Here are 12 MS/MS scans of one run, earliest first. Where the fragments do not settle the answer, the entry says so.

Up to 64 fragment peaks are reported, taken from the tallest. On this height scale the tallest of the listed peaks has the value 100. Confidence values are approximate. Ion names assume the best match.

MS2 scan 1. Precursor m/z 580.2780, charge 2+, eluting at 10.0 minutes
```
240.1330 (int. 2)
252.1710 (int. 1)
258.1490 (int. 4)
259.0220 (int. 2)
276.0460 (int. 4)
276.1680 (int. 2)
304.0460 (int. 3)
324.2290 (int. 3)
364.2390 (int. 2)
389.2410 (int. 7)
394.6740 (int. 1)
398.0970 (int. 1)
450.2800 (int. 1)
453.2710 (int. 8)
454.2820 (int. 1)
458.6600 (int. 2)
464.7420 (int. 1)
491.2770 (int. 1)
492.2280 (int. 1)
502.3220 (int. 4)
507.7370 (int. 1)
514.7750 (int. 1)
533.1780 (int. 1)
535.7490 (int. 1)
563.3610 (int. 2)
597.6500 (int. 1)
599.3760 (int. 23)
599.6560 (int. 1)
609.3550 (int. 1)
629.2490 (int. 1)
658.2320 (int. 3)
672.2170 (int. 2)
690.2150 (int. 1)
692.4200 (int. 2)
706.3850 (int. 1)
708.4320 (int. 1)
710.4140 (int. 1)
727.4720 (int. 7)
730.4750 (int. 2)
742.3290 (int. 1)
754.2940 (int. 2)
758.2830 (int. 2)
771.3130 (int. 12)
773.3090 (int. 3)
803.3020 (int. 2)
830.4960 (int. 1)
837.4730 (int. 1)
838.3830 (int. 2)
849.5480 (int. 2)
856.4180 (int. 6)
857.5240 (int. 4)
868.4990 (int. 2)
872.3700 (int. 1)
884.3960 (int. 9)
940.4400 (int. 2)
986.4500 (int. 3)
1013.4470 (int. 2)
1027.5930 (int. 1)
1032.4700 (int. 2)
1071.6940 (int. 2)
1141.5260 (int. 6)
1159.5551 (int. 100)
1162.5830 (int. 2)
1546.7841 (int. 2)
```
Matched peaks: b6 = 771.31; b7 = 884.40; y3 = 389.24; y4 = 502.32; y2-H2O = 258.15; b5 = 658.23; b8 = 1013.45
Candidate: DYSYEIIEK
ID confidence: uncertain

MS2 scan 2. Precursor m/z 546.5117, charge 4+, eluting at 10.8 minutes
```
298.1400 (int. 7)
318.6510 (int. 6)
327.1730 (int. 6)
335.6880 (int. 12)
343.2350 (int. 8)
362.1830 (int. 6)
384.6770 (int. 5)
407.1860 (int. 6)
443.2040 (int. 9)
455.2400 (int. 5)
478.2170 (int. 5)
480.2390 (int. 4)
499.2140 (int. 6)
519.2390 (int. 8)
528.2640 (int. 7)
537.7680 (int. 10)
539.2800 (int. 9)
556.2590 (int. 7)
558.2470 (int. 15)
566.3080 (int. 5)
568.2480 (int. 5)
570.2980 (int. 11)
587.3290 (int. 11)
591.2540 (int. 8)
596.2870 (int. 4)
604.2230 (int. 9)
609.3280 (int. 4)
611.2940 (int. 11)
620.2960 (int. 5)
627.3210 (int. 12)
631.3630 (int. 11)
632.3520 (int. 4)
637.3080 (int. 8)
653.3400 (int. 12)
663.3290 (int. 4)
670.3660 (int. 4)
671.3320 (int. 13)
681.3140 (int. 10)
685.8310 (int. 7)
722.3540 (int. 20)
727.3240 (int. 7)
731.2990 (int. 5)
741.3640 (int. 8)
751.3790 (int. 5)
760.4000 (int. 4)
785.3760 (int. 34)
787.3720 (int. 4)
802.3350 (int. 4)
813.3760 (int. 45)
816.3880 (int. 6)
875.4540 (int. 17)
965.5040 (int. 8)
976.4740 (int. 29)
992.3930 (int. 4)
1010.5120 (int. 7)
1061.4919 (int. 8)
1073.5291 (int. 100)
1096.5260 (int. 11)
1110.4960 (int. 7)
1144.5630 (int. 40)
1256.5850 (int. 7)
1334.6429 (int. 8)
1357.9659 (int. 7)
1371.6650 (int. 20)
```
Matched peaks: y9 = 1073.53; b7 = 813.38; y10 = 1144.56; a7 = 785.38; y8 = 976.47; b6 = 653.34; y5 = 631.36; b5 = 570.30; y3 = 343.24; y11^2+ = 637.31; internal PEA = 298.14; y12^2+ = 685.83; y9-H2O^2+ = 528.26; y11-NH3 = 1256.59; b10 = 1110.50; b6^2+ = 327.17; b7^2+ = 407.19; internal PTDEC(cam)K = 731.30; y6 = 760.40
Candidate: NLREGT(-h2o)C(cam)PEAPTDEC(cam)KPVK
ID confidence: probable
Other contenders: NLRE(-h2o)GTC(cam)PEAPTDEC(cam)KPVK, outside chance
Intensity explained: 49%; Bond coverage: 10 of 18

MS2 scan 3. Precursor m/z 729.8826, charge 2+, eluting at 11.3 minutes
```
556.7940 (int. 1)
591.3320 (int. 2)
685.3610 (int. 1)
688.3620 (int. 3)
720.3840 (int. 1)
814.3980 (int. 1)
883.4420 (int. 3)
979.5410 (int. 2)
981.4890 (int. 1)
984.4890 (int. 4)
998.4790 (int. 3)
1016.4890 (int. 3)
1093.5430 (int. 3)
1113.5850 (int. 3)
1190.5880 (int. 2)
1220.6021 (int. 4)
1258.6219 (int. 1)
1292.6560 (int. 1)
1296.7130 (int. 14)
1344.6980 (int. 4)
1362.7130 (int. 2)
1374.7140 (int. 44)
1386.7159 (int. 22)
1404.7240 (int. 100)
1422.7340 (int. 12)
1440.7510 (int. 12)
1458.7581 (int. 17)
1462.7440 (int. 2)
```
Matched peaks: precursor = 1458.76; y8 = 984.49; y7 = 883.44; y5 = 591.33; y6 = 720.38
Candidate: LAK(hex)TYETTLEK
ID confidence: outside chance

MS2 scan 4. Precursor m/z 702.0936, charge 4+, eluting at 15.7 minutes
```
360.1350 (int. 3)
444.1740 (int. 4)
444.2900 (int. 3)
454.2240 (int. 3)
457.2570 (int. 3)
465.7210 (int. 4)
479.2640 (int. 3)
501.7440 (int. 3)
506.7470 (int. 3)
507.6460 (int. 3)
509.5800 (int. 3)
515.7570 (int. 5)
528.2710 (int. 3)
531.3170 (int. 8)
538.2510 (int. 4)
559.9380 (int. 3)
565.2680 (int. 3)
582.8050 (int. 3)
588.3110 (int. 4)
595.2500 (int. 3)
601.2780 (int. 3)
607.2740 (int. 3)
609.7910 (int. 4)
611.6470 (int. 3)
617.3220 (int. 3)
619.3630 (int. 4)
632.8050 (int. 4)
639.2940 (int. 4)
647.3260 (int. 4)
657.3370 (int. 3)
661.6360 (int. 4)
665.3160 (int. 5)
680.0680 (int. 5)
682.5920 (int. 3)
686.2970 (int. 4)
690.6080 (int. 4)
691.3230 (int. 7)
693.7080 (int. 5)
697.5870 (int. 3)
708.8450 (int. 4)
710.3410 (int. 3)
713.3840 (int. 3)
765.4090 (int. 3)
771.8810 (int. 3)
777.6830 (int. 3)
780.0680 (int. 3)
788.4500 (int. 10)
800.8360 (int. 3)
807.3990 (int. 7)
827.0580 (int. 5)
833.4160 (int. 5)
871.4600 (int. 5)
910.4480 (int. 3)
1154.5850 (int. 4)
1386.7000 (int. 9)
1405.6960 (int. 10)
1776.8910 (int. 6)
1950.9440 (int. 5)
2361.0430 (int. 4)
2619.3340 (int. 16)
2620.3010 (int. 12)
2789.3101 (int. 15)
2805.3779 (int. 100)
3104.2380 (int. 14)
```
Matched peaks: precursor = 2805.38; y22 = 2619.33; y8 = 788.45; y5 = 531.32; y15^2+ = 807.40; y16 = 1776.89; b7^2+ = 465.72; precursor-H2O^4+ = 697.59; b5 = 607.27; y14^2+ = 771.88; y4 = 444.29; b8-NH3^2+ = 506.75
Candidate: ADYEKHK(cm)VYAC(cam)EVTHQGLSSPVTK
ID confidence: outside chance

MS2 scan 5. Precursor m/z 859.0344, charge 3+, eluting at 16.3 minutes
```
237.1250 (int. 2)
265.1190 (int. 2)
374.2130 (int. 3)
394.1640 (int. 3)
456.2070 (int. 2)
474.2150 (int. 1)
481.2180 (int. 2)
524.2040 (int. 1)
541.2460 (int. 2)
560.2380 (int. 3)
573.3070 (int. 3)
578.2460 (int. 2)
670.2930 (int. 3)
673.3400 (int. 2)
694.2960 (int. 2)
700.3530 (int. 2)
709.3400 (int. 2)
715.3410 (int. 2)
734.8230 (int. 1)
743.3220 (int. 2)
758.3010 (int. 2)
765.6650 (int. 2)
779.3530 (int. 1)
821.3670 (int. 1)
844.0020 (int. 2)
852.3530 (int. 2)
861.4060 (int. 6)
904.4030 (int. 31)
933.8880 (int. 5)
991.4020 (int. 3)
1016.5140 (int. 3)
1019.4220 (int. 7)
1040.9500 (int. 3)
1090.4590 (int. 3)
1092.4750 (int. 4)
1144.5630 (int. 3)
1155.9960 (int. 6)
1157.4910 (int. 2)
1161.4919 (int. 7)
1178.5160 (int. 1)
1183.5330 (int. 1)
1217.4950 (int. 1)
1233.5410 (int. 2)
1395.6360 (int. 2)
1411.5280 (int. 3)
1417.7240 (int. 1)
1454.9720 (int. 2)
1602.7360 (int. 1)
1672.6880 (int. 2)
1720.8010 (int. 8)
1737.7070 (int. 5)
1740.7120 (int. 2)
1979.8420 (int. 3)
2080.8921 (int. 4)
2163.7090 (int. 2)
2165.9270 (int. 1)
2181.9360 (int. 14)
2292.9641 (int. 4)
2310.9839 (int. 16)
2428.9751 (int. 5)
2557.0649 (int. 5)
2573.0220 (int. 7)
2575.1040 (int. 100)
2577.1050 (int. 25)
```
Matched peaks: precursor = 2575.10; y7 = 904.40; y19 = 2310.98; y18 = 2181.94; y10 = 1161.49; y8 = 1019.42; y19^2+ = 1156.00; b20 = 2428.98; y14 = 1737.71; y15^2+ = 933.89; y19-H2O = 2292.96; y17 = 2080.89; y16 = 1979.84; y9 = 1090.46; y17^2+ = 1040.95; b3 = 394.16; y5 = 670.29; b6 = 709.34; b5-H2O = 578.25; b12^2+ = 743.32; y4 = 541.25; a2 = 237.13; b2 = 265.12; b9 = 1183.53
Candidate: TYETTLEK(cam)C(cam)C(cam)AAADPHEC(cam)YAK
ID confidence: probable
Other contenders: TYETTLE(cam)KC(cam)C(cam)AAADPHEC(cam)YAK, outside chance
Intensity explained: 66%; Bond coverage: 14 of 20; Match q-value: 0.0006

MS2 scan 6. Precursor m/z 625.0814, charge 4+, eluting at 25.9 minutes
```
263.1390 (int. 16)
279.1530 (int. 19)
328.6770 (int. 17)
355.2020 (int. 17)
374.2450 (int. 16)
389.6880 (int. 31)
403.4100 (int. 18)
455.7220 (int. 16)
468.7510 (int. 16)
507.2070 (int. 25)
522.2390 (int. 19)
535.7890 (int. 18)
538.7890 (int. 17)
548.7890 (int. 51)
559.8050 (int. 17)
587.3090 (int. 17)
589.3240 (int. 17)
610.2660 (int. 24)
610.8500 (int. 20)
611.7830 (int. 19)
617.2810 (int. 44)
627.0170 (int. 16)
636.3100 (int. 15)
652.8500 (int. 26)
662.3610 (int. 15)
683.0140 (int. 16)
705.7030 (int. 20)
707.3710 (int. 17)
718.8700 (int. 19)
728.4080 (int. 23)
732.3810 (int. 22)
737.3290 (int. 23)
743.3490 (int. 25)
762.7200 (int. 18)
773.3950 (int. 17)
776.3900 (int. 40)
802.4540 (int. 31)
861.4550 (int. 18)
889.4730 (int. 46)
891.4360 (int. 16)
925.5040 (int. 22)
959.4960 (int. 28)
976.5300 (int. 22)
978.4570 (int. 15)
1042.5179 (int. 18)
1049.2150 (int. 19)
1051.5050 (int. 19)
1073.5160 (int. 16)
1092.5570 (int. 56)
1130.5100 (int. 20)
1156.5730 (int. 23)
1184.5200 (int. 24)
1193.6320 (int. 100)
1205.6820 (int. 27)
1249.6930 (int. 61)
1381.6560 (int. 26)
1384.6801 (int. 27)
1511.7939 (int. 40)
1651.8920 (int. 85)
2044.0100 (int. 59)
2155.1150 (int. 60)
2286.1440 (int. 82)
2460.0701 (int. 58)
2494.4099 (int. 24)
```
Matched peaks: none
Candidate: none found

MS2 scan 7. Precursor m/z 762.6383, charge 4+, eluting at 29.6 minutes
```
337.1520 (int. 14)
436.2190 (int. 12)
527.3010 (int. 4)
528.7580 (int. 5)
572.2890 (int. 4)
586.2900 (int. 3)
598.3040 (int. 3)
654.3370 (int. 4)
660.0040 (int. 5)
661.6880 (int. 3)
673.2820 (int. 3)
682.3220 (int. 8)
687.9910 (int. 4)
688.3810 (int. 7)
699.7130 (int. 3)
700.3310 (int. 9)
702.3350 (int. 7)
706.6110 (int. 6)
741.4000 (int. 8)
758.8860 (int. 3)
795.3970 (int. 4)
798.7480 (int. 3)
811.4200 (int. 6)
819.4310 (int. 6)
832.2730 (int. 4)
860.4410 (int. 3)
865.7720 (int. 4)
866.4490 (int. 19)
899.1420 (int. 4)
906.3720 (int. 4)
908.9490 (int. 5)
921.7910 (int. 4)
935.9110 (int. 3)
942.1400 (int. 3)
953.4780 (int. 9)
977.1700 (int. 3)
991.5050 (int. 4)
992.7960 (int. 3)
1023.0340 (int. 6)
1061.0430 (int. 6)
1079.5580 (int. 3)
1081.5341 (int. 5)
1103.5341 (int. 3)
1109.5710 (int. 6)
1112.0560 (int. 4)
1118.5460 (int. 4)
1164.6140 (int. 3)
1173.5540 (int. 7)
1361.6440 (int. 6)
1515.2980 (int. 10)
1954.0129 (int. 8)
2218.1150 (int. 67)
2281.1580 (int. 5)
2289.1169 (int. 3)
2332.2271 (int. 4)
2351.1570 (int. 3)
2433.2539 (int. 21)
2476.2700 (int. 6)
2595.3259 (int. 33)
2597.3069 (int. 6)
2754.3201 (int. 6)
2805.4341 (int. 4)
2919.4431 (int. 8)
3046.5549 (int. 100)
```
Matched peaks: none
Candidate: unassigned

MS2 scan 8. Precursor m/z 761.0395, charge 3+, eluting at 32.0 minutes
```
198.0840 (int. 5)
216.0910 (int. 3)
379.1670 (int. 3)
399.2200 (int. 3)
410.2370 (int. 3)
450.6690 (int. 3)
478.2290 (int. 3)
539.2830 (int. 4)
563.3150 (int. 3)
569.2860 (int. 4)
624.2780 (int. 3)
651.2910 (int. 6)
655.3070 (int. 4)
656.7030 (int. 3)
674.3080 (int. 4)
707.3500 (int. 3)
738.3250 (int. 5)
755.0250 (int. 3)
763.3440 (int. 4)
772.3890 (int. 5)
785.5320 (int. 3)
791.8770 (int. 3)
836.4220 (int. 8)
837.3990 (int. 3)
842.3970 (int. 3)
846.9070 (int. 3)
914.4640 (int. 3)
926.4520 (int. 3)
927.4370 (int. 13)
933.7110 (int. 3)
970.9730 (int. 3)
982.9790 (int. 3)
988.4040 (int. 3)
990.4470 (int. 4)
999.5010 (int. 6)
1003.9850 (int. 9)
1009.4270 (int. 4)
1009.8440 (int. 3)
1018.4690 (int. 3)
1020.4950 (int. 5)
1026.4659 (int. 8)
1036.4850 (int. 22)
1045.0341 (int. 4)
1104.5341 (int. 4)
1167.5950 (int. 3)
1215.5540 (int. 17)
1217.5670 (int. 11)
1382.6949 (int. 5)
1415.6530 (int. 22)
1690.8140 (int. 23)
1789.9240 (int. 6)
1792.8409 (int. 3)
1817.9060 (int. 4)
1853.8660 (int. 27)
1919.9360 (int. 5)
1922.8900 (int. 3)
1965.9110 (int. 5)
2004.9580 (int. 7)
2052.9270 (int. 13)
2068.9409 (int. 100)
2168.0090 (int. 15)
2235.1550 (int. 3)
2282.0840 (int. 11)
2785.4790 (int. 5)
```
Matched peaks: y17 = 2068.94; y15 = 1853.87; y14 = 1690.81; y12 = 1415.65; y10 = 1215.55; y18 = 2168.01; y15^2+ = 927.44; y7 = 836.42; y17-NH3^2+ = 1026.47; y17-CH4SO = 2004.96; y8 = 999.50; y5 = 651.29; b4-H2O = 410.24; internal VSQY = 478.23; y14-NH3^2+ = 837.40; precursor-H2O^3+ = 755.03; b10 = 1167.60
Candidate: LVSQYFQTVTDYGKDLM(ox)EK
ID confidence: secure
Intensity explained: 55%; Bond coverage: 10 of 18; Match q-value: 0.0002

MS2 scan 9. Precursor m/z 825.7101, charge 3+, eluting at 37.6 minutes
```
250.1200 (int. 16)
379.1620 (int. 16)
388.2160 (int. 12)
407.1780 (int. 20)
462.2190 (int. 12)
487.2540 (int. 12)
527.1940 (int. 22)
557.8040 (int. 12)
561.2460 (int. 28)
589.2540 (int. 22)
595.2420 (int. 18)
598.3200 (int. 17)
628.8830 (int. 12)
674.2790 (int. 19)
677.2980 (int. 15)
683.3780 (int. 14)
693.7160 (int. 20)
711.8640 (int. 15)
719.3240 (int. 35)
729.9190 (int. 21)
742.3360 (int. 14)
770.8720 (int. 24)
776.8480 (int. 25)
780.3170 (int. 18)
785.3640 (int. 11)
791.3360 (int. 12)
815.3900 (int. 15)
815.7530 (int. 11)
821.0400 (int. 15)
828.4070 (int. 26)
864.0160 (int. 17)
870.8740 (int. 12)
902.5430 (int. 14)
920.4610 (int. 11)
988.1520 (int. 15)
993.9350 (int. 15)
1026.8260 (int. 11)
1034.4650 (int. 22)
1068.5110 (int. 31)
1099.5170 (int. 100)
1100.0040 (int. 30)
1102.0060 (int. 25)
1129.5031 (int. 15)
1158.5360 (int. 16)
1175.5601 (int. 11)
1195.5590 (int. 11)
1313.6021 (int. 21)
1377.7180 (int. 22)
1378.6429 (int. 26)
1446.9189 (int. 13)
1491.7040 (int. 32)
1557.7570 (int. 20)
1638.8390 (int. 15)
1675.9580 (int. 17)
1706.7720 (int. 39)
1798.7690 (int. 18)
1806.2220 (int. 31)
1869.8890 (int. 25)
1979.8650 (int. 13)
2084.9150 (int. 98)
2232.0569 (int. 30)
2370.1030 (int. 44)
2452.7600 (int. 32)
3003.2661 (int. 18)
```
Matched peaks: none
Candidate: none found

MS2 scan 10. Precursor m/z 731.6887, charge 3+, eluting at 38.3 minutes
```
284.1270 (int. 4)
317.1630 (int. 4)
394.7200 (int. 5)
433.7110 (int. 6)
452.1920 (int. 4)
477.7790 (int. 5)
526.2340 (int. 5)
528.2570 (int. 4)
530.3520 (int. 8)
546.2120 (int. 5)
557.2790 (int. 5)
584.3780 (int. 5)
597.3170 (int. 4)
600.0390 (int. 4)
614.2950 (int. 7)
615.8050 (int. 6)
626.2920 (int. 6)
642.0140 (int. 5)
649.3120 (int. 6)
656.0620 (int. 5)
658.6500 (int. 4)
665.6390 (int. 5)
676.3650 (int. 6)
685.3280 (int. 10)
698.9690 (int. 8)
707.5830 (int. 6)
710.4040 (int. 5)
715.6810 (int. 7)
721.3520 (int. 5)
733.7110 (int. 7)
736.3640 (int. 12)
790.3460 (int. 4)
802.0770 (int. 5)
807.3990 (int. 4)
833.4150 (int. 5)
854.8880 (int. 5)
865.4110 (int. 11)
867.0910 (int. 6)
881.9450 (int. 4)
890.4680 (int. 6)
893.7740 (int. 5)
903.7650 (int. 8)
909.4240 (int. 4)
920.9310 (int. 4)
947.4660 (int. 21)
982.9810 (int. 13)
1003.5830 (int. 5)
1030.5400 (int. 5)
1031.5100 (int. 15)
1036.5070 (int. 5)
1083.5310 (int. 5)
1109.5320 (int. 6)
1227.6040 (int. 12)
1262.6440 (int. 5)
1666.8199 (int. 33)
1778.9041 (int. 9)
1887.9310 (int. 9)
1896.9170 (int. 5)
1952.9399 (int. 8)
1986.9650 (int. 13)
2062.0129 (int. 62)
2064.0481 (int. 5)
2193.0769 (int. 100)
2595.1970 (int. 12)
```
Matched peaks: y19 = 2062.01; y17^2+ = 947.47; y19^2+ = 1031.51; y18^2+ = 982.98; y6 = 736.36; y7 = 865.41; y16 = 1778.90; y11^2+ = 649.31; y15^2+ = 833.42; b5 = 528.26; b8-H2O = 807.40; internal PAD = 284.13
Candidate: MPADLPSLAADFVESKDVC(cam)K
ID confidence: probable
Intensity explained: 28%; Bond coverage: 8 of 19; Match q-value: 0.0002

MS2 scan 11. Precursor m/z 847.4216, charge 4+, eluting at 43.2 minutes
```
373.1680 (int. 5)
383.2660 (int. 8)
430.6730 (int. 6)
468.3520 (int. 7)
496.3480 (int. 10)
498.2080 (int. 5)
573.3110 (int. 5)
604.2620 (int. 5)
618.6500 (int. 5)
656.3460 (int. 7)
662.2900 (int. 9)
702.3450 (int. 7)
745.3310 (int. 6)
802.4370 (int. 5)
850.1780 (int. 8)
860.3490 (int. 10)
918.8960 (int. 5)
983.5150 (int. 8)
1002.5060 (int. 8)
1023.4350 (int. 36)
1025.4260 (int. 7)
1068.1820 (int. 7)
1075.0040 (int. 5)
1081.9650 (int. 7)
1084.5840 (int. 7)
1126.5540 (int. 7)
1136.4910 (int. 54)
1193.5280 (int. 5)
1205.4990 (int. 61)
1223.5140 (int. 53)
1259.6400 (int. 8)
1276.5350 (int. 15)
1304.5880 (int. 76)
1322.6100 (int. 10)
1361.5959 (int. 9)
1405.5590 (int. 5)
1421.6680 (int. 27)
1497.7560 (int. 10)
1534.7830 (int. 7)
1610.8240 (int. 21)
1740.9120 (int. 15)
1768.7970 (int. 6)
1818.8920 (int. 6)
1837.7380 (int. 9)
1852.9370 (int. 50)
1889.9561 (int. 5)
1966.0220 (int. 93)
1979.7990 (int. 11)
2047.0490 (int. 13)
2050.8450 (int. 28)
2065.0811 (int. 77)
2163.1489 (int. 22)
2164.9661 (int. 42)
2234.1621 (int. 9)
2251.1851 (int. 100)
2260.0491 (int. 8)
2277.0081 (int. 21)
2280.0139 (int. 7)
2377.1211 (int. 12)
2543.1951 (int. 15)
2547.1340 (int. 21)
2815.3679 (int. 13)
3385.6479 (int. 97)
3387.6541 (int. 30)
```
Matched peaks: y19 = 2251.19; y16 = 1966.02; y17 = 2065.08; b11-H2O = 1304.59; b10-H2O = 1205.50; b9 = 1136.49; b10 = 1223.51; y15 = 1852.94; b12 = 1421.67; y13 = 1610.82; y17-H2O = 2047.05; b11 = 1322.61; b7 = 860.35; y12 = 1497.76; y19-NH3 = 2234.16; y16^2+ = 983.52; y6-H2O = 656.35; b7^2+ = 430.67; y7 = 802.44; b18^2+ = 1075.00; b16 = 1889.96
Candidate: RMPC(cam)AEDYLSVVLNQLC(cam)VLH(cam)EKTPVSDR
ID confidence: outside chance
Other contenders: RMPC(cam)AEDYLSVVLNQLC(cam)VLHE(cam)KTPVSDR, outside chance

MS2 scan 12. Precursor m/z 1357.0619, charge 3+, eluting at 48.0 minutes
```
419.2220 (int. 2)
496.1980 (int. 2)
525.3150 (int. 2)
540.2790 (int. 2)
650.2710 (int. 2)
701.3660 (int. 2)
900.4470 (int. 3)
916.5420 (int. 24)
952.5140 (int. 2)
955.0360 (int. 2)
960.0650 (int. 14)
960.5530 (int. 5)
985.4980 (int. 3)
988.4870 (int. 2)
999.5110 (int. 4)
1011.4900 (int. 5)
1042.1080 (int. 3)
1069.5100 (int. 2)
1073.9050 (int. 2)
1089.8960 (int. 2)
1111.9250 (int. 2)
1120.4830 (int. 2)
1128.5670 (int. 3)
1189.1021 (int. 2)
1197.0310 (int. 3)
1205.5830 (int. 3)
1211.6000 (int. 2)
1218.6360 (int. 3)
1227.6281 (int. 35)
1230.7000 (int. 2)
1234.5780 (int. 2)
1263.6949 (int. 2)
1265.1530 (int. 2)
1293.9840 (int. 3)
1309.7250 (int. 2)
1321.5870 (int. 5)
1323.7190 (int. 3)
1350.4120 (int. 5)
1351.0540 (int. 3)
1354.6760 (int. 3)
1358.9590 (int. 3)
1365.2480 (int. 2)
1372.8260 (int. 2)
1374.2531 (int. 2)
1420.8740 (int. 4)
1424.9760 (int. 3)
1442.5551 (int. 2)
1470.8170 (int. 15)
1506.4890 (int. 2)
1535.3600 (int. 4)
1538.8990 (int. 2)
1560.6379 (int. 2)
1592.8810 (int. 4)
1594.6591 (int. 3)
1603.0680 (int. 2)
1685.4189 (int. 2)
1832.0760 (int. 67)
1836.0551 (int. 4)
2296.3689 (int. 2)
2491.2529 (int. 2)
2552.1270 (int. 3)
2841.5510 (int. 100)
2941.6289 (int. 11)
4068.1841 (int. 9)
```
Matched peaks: y27 = 2841.55; y18 = 1832.08; b11 = 1227.63; y18^2+ = 916.54; y28^2+ = 1470.82; y19^2+ = 960.07; precursor = 4068.18; b9 = 999.51; y29^2+ = 1535.36; precursor-NH3^3+ = 1351.05; b10 = 1128.57; y13 = 1372.83
Candidate: FQPEVVDALEVPLGDYTLYSPPPPAGGAILSFILNVLR as its M+1 isotope
ID confidence: uncertain

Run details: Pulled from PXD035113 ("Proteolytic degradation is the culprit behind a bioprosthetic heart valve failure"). The sample analysed here came from Homo sapiens. enzyme=trypsin. Tandem mass spectra were obtained on maXis.